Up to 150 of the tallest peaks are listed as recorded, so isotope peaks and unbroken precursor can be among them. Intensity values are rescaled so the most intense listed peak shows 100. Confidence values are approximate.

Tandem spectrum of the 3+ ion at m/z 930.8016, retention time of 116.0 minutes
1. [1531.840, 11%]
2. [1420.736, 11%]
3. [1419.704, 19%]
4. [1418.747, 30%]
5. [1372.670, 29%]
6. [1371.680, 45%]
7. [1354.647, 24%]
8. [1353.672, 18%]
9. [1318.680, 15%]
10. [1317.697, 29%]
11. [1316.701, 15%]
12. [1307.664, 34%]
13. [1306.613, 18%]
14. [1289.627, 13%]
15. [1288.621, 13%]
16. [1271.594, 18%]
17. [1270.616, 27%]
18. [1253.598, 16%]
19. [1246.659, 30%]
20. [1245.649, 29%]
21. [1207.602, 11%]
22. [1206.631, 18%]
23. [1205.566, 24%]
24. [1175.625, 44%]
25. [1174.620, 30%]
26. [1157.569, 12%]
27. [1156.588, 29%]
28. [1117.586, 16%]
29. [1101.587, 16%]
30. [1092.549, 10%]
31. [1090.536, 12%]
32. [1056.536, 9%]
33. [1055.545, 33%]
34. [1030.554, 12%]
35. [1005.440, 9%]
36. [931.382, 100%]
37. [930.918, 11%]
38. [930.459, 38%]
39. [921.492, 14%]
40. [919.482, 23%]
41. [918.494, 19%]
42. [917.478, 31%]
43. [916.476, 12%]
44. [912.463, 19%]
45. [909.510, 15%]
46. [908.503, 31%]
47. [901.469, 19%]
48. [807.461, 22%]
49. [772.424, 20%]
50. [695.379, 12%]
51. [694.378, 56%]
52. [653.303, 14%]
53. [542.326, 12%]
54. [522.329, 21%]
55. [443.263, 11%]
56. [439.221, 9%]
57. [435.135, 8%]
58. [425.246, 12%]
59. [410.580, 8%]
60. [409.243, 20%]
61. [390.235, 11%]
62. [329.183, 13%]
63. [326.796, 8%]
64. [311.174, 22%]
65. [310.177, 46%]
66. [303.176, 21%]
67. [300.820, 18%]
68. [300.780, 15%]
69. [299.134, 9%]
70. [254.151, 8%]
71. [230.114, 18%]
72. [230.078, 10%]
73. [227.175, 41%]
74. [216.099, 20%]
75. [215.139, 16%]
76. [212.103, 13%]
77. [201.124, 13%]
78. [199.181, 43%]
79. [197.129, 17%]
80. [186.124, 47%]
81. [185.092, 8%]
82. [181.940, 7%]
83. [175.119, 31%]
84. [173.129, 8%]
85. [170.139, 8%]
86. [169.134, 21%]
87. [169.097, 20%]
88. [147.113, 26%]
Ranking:
  GIK[Carbamidomethyl]SVTEFNGDTITNTM[Oxidation]TLGDIVYK [65%]
Precursor neutral mass: 2789.383 Da
Explained peaks: 147.113 y1, 310.177 y2, 329.183 ITN internal, 409.243 y3, 425.246 b4-18, 443.263 b4, 522.329 y4, 542.326 b5, 694.378 y6, 695.379 y6+i, 772.424 b7, 807.461 y7, 901.469 b8-18, 908.503 y8, 909.510 y8+i, 919.482 b8, 1055.545 y9, 1090.536 b10, 1156.588 y10, 1205.566 b11, 1206.631 y11-64, 1253.598 y11-17, 1270.616 y11, 1288.621 b12-18, 1289.627 b12-18+i, 1306.613 b12, 1353.672 y12-18, 1354.647 y12-17, 1371.680 y12, 1419.704 b13

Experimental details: Biological source: Rattus norvegicus. Sample details: strain: Sprague-Dawley; material: liver; treatment: none (standard diet alone); dose: 0 mg/kg body weight; medium: standard diet; time: 12 weeks. The peptides come from proteins digested with trypsin. How were the spectra acquired? On Q Exactive, using HCD.